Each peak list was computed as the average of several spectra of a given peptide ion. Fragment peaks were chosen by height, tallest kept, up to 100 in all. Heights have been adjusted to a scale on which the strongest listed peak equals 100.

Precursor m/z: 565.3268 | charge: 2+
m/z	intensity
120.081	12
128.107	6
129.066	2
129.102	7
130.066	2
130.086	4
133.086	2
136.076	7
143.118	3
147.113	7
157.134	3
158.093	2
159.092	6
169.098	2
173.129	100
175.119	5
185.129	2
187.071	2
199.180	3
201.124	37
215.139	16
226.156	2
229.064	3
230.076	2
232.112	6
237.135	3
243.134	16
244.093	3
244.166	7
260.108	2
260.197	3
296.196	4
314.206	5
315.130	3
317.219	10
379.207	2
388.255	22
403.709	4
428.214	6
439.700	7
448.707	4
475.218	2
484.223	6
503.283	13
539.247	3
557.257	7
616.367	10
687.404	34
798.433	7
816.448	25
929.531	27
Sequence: SILEAIDAGIK
How sure: 99%
Modifications: none
Taxon: Escherichia coli
Peak assignments: internal-AG (129.066); y1-H2O (129.102); y1-NH3 (130.086); y1 (147.113); internal-AI-CO (157.134); a2 (173.129); internal-AI (185.129); internal-DA (187.071); b2 (201.124); internal-LE-CO (215.139); internal-LE (243.134); internal-DAG (244.093); y2 (260.197); b3-H2O (296.196); b3 (314.206); y3 (317.219); y4 (388.255); y5 (503.283); y6 (616.367); y7 (687.404); y8-H2O (798.433); y8 (816.448); y9 (929.531)

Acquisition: The sample material stems from Escherichia coli. The spectra were recorded with HCD fragmentation.